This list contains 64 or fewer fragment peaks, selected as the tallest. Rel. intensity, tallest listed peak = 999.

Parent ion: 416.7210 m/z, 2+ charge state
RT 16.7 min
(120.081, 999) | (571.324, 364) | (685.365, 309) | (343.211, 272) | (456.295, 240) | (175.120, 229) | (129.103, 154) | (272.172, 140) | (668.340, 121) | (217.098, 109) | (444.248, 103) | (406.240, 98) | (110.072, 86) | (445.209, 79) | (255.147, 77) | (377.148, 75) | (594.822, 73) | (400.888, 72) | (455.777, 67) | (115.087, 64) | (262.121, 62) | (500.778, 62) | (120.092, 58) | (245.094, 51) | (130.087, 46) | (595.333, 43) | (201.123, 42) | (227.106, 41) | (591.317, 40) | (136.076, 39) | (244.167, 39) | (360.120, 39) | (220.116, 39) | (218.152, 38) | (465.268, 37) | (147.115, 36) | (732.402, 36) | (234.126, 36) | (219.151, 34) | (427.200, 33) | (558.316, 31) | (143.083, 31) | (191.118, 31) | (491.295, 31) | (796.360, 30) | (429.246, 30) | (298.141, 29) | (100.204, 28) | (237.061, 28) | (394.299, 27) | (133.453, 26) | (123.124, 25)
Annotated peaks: {"120.081": "immonium F", "571.324": "y5", "685.365": "y6", "343.211": "y3", "456.295": "y4", "175.120": "y1", "272.172": "y2", "668.340": "y6-NH3", "255.147": "y2-NH3", "377.148": "b3", "262.121": "b2", "245.094": "b2-NH3", "360.120": "b3-NH3", "234.126": "a2"}
Top hit: FNDLAPR (prob. 99%)
Mods: none | Matched intensity: 61% | Backbone bonds with an ion: 6 of 6 | Protein match: Large ribosomal subunit protein bL17 (rplQ, A0A1M6GAK4) | Residues: 76-82 | Cleavage: one end was not made by the enzyme | Stretches of unproven order: none

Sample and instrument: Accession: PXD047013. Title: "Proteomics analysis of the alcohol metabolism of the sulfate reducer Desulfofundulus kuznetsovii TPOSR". The sample derives from Desulfofundulus sp. TPOSR. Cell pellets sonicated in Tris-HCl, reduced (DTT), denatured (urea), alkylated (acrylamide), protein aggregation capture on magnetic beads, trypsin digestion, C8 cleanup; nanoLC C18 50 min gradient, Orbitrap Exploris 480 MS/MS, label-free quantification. Conditions of this sample: strain: TPOSR (DSM 110707); genome: GCF_011393055.1; material: cells; treatment: lactate (20 mM) as electron donor; time: mid-exponential phase. Digestion: trypsin. Run on Orbitrap Exploris 480, fragmented with HCD.